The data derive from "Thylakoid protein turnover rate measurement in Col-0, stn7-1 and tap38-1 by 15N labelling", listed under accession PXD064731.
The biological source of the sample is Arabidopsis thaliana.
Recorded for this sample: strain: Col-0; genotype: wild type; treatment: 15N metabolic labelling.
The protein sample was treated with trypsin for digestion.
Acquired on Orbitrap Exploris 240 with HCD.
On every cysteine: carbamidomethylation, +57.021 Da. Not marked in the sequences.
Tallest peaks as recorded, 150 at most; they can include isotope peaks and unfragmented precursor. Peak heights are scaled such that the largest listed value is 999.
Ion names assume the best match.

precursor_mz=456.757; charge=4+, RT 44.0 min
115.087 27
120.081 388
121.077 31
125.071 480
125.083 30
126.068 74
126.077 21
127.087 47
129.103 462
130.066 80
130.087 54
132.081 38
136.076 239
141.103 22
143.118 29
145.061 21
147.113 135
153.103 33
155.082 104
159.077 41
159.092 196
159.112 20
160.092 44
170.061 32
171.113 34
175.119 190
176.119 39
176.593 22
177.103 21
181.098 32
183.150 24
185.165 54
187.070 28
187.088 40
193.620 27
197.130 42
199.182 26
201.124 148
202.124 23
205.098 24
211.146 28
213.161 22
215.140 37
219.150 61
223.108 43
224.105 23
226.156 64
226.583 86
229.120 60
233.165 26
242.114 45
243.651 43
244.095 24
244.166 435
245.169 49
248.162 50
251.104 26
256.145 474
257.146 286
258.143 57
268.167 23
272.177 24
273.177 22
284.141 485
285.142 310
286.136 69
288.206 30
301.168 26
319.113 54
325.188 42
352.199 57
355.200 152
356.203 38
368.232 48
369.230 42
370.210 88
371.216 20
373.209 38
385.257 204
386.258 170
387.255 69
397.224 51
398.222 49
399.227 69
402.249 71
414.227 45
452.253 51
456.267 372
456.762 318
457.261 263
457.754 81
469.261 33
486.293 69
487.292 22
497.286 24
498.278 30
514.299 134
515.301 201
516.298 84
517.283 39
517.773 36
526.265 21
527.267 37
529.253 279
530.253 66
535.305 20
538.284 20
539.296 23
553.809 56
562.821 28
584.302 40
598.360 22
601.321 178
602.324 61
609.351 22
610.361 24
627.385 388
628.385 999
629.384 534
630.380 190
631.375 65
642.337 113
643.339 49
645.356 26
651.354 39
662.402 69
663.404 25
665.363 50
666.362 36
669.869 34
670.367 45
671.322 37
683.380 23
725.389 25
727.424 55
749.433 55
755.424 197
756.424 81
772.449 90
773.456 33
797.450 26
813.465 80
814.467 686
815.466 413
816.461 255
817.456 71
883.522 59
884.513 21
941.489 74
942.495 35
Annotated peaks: 147.113 [y1 +K], 244.166 [y2 +P], 373.209 [y3 +E], 486.293 [y4 +I], 243.651 [y4²⁺], 601.321 [y5 +D], 301.168 [y5²⁺], 941.489 [y9], 535.305 [y10²⁺ +K], 414.227 [b3 +RWA], 529.253 [b4 +D], 642.337 [b5 +L], 755.424 [b6 +I], 883.522 [b7 +K], 562.821 [b10²⁺ +PGS], 669.869 [b12²⁺ +VD], 129.103 [y1-H2O], 130.087 [y1-NH3], 226.156 [y2-H2O], 355.200 [y3-H2O], 469.261 [y4-NH3], 584.302 [y5-NH3], 553.809 [b10-H2O²⁺], 727.424 [a6], 452.253 [parent-H2O⁴⁺], 224.105 [int PGS-H2O], 242.114 [int PGS], 370.210 [int KPGS], 159.092 [imm. W], 245.169 [y2 isotope], 356.203 [y3-H2O isotope], 371.216 [int KPGS isotope], 487.292 [y4 isotope], 530.253 [b4 isotope], 602.324 [y5 isotope], 643.339 [b5 isotope], 670.367 [b12²⁺ isotope], 756.424 [b6 isotope], 942.495 [y9 isotope]
Candidates, best first:
1. RWADLIKPGSVDIEPK [99%]
Mods: none
Chemical formula: C83H134N22O24
Theoretical neutral mass: 1822.9941 Da
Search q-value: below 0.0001
Precursor neutral mass: 1822.999 Da
Order taken from the database: R1-A3, P8-S10